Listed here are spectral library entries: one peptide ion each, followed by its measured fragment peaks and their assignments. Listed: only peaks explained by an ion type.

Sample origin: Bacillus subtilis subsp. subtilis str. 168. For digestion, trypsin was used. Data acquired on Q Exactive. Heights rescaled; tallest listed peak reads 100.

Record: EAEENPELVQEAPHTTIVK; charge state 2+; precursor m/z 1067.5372
147.114[16] "y1"
173.092[13] "a2"
183.076[17] "b2-H2O"
201.088[21] "b2"
227.103[37] "internal PE"
312.119[26] "b3-H2O"
330.131[19] "b3"
340.186[33] "internal PEL"
355.125[23] "internal EEN-H2O"
373.135[16] "internal EEN"
439.254[16] "internal PELV"
795.472[100] "y7"
866.514[47] "y8"
1123.615[59] "y10"
1561.862[96] "y14"
Confidence in the match: 0.99

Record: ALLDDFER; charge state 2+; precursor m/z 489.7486
102.055[2] "Imm-E"
120.081[59] "Imm-F"
157.134[100] "a2"
158.094[4] "y1-NH3"
175.119[19] "y1"
185.129[34] "b2"
201.124[9] "internal LD-CO"
229.118[7] "internal LD"
287.137[2] "y2-NH3"
304.161[2] "y2"
344.146[9] "internal LDD"
451.230[24] "y3"
566.258[25] "y4"
664.263[2] "y5-NH3"
681.284[48] "y5"
794.369[70] "y6"
907.444[2] "y7"
Confidence in the match: 0.99